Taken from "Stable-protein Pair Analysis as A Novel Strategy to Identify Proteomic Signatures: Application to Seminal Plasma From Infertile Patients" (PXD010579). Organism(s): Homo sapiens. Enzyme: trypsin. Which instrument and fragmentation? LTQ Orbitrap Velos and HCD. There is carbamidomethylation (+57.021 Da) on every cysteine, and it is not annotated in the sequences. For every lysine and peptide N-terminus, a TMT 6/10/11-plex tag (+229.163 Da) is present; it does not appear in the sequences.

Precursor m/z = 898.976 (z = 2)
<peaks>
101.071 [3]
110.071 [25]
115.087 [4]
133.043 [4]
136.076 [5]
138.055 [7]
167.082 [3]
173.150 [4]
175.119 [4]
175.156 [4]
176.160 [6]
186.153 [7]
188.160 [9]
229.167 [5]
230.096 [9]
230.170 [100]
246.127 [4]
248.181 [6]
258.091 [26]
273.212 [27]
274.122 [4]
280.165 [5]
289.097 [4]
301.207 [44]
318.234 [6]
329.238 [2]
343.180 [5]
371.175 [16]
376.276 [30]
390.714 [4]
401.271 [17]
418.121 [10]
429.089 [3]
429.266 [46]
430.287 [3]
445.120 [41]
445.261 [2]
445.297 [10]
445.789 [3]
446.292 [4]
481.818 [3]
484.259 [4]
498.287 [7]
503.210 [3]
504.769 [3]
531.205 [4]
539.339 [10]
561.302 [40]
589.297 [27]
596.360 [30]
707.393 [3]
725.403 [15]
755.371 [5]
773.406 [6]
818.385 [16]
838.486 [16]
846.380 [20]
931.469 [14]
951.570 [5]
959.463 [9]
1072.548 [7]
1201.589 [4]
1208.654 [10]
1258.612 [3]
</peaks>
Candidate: AQCPCILEGYK (confidence 99%)
Intensity explained: 75%
Cleavages seen: 9 of 10
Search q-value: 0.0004
Source protein: Mucin-6 (MUC6, Q6W4X9)
Position in protein: 719-729
Organism: Homo sapiens
Identified fragments: 376.28 [y1], 539.34 [y2], 596.36 [y3], 725.40 [y4], 838.49 [y5], 951.57 [y6], 1208.65 [y8], 301.21 [b1], 429.27 [b2], 589.30 [b3], 846.38 [b5], 959.46 [b6], 1072.55 [b7], 1201.59 [b8], 1258.61 [b9], 707.39 [y4-H2O], 273.21 [a1], 401.27 [a2], 561.30 [a3], 818.39 [a5], 931.47 [a6], 230.10 [int. CP-CO], 246.13 [int. CI-CO], 258.09 [int. CP], 274.12 [int. CI], 289.10 [int. QC], 371.18 [int. PCI], 418.12 [int. CPC], 484.26 [int. PCIL], 531.21 [int. CPCI], 101.07 [Q immonium], 133.04 [C(cam) immonium], 136.08 [Y immonium], 230.17 [intact tag]